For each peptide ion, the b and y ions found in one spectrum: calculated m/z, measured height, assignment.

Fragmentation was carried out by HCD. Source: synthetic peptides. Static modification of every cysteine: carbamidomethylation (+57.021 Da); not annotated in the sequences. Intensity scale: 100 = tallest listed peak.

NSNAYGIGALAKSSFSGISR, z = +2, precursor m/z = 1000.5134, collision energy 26
202.082  9 b2
316.125  12 b3
387.162  38 b4
432.257  9 y4
607.247  11 b6
720.331  33 b7
725.904  33 y15(2+)
807.436  46 y16(2+)
840.421  59 y8
842.954  27 y17(2+)
848.390  10 b9
899.976  40 y18(2+)
943.492  12 y19(2+)
968.516  37 y9
1039.553  46 y10
1152.637  34 y11
1223.674  30 y12
1280.696  100 y13
1393.780  12 y14
1450.801  72 y15
1613.865  28 y16

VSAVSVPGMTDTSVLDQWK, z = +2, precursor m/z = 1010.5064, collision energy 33
147.113  1 y1
187.108  10 b2
258.145  28 b3
333.192  7 y2
357.213  12 b4
444.245  17 b5
461.251  7 y3
543.314  3 b6
576.278  10 y4
689.362  19 y5
739.353  25 y13(2+)
788.430  7 y6
788.887  3 y14(2+)
875.462  9 y7
976.510  16 y8
1091.537  7 y9
1192.584  10 y10
1323.625  3 y11
1380.646  6 y12
1477.699  100 y13
1576.768  3 y14
1663.800  4 y15

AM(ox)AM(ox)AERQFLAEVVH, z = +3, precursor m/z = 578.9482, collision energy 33
156.077  100 y1
219.080  21 b2
255.145  24 y2
290.117  7 b3
354.214  4 y3
397.170  1 b7(2+)
437.152  1 b4
461.199  4 b8(2+)
483.256  4 y4
534.734  3 b9(2+)
549.806  2 y9(2+)
554.293  9 y5
591.276  3 b10(2+)
614.328  2 y10(2+)
626.794  2 b11(2+)
649.846  7 y11(2+)
667.377  5 y6
723.364  7 y12(2+)
758.882  18 y13(2+)
814.446  2 y7
921.392  2 b8
1298.685  3 y11

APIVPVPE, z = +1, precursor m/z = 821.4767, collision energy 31
169.097  9 b2
245.113  100 y2
282.181  37 b3
344.182  2 y3
381.250  30 b4
441.234  17 y4
478.302  12 b5
540.303  4 y5
577.371  15 b6

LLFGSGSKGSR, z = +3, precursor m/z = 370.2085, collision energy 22
227.175  8 b2
319.172  1 y3
339.680  5 y7(2+)
368.191  16 y8(2+)
441.725  100 y9(2+)
498.267  23 y10(2+)
591.321  2 y6
678.353  2 y7
735.374  5 y8